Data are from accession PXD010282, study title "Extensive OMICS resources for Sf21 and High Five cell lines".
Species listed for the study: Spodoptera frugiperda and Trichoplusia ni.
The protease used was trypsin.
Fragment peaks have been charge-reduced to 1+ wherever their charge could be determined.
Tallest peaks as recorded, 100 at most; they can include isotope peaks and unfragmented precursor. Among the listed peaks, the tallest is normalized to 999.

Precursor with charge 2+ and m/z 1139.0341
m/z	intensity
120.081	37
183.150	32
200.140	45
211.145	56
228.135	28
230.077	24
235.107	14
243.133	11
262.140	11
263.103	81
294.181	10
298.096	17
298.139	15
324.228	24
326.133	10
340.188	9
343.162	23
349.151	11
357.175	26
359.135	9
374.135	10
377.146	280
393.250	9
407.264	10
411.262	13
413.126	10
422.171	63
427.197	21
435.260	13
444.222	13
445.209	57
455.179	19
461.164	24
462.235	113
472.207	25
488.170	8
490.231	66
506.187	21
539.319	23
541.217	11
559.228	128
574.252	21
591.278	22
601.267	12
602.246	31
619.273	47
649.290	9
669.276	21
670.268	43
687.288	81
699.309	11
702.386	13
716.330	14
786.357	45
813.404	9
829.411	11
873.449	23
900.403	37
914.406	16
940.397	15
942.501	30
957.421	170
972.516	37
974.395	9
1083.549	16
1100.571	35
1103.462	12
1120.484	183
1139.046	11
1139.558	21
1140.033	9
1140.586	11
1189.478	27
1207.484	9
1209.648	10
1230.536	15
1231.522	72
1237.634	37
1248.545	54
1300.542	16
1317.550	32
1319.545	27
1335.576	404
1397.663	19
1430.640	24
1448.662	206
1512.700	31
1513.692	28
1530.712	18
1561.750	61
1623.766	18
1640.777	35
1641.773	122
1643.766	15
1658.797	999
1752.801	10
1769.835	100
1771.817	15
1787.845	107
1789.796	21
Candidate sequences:
* FDNIEPLLSQYGNVQHC(cam)DK, 99%
Calculated mass: 2276.0532 Da; Mass error: +0.2 ppm; Backbone bonds with an ion: 16 of 18; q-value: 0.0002; Observed mass: 2276.054 Da; Stretches of unproven order: F1-D2, D18-K19
Labelled peaks: 120.08 = Imm-F | 183.15 = internal PL-CO | 200.14 = internal NI-CO | 211.15 = internal PL | 228.14 = internal NI | 230.08 = internal DN | 235.11 = a2 | 243.13 = internal IE | 262.14 = y2 | 263.10 = b2 | 298.10 = internal HC(cam) | 324.23 = internal PLL | 340.19 = internal IEP | 343.16 = internal DNI | 349.15 = a3 | 357.18 = internal NIE | 359.14 = b3-H2O | 377.15 = b3 | 411.26 = internal PLLS | 413.13 = internal HC(cam)D | 422.17 = y3 | 462.24 = a4 | 472.21 = internal DNIE | 490.23 = b4 | 539.32 = internal PLLSQ | 541.22 = y4-H2O | 559.23 = y4 | 591.28 = a5 | 601.27 = b5-H2O | 602.25 = b5-NH3 | 619.27 = b5 | 669.28 = y5-H2O | 670.27 = y5-NH3 | 687.29 = y5 | 702.39 = internal PLLSQY | 716.33 = b6 | 786.36 = y6 | 829.41 = b7 | 900.40 = y7 | 940.40 = y8-NH3 | 942.50 = b8 | 957.42 = y8 | 1103.46 = y9-NH3 | 1120.48 = y9 | 1230.54 = y10-H2O | 1231.52 = y10-NH3 | 1248.55 = y10 | 1335.58 = y11 | 1430.64 = y12-H2O | 1448.66 = y12 | 1561.75 = y13 | 1640.78 = y14-H2O | 1641.77 = y14-NH3 | 1658.80 = y14 | 1769.84 = y15-H2O | 1787.85 = y15